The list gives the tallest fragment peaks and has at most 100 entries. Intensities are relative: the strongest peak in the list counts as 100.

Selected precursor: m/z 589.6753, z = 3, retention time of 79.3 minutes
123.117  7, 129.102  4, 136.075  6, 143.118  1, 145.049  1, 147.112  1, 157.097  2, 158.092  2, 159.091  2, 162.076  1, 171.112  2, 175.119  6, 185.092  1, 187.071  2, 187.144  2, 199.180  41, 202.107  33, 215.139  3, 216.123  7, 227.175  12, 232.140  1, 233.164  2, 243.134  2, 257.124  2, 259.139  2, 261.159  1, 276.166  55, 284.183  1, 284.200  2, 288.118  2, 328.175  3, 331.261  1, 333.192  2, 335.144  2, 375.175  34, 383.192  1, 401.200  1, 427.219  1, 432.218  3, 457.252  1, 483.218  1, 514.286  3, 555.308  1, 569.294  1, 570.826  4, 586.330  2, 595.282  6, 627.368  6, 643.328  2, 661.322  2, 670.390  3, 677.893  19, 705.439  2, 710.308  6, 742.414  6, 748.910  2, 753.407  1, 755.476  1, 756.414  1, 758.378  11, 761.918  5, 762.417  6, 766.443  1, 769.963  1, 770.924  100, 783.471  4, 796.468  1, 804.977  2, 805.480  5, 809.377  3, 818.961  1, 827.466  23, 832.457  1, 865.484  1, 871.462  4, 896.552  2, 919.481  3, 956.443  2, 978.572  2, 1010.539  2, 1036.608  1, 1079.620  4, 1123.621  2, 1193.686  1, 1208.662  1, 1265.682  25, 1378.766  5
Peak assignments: 175.119 is y1; 276.166 is y2; 661.322 is y6; 758.378 is y7; 871.462 is y8; 570.826 is y10^2; 677.893 is y12^2; 742.414 is y13^2; 770.924 is y14^2; 827.466 is y15^2; 227.175 is b2; 284.200 is b3; 514.286 is b5; 627.368 is b6; 896.552 is b8; 158.092 is y1-NH3; 259.139 is y2-NH3; 1010.539 is y9-NH3; 1123.621 is y10-NH3; 761.918 is y14-H2O^2; 762.417 is y14-NH3^2; 199.180 is a2; 129.102 is int(GV-CO); 143.118 is int(LG-CO); 157.097 is int(GV); 171.112 is int(LG); 187.071 is int(GE); 187.144 is int(TL-CO); 215.139 is int(TL); 288.118 is int(GET); 401.200 is int(LGET); 483.218 is int(PGVND)
First choice: LLGETLLRLPGVNDTR 99%
Modified residues: none; Formula: C77H135N23O24; Theoretical neutral mass: 1766.0050 Da; Error: -0.5 ppm; Backbone bonds with an ion: 11 of 15; Precursor neutral mass: 1766.004 Da; Residues whose order the peaks leave open: L7-R8, G11-D14
Apparently also in the isolation window: FLYIWPNAR/2 at m/z 590.32, with 261.159 is b2; 457.252 is y4; 643.328 is y5; 756.414 is y6; 919.481 is y7

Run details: Peptides were produced with trypsin as the protease. MS2 spectra: HCD, acquired on Q Exactive HF.